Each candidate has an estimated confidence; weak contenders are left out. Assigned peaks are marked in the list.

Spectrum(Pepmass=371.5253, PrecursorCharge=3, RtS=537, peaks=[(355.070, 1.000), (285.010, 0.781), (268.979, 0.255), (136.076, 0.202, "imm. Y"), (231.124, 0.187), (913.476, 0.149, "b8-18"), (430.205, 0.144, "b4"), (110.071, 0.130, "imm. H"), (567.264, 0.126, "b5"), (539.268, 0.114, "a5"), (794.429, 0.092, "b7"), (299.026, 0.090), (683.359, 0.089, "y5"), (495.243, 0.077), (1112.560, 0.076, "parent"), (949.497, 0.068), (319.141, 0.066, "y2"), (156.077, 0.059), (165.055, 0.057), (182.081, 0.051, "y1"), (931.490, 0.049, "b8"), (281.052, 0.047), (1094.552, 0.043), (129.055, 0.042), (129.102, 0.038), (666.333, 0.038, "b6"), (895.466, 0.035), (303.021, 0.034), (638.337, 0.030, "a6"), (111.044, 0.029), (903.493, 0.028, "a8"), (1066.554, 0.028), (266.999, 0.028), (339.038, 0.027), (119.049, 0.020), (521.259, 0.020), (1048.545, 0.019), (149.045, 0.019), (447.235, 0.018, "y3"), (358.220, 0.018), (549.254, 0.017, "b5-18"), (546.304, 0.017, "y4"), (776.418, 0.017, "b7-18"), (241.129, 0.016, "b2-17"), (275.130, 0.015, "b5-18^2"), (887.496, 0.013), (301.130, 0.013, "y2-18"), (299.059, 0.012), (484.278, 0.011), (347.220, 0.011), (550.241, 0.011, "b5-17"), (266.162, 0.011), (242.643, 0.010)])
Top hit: TRGDHVKHY
Confidence: very high
Not ruled out: none in contention
Modifications: none
Mass error: +1.6 ppm
Cleavages seen: 5 of 8
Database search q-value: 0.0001
Neutral mass: 1111.554 Da
Residues the ladder does not order: T1-D4

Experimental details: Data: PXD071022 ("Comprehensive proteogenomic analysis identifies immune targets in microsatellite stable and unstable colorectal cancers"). The sample derives from Homo sapiens. Sample conditions: material: primary tumor tissue (colon); clinical group: colorectal adenocarcinoma; extract: HLA class I peptides (W6/32 immunoprecipitation). These are peptides measured without any protease digest. What were the spectra measured on? Orbitrap Ascend.